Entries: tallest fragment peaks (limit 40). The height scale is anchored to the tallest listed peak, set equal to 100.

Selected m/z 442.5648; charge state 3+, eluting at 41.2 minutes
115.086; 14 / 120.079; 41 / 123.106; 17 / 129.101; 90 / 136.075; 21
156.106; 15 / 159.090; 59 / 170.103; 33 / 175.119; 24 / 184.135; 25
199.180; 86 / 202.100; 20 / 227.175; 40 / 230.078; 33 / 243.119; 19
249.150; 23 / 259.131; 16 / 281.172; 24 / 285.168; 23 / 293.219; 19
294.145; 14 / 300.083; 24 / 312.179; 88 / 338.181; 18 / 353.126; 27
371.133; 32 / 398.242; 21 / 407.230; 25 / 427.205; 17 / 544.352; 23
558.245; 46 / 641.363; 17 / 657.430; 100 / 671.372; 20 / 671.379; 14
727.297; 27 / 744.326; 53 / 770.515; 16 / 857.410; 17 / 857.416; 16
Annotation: 175.119 [y1], 312.179 [y2], 427.205 [y3], 558.245 [y4], 744.326 [y5], 857.410 [y6], 727.297 [y5-NH3], 338.181 [b3-H2O], 159.090 [immonium W]
Interpretation: QNIILWMDHR
Estimated probability: 99%
Mods: none; Precursor error: +1.2 ppm; Intensity explained: 28%; Bond coverage: 6 of 9

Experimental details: Protein digestion was performed with trypsin.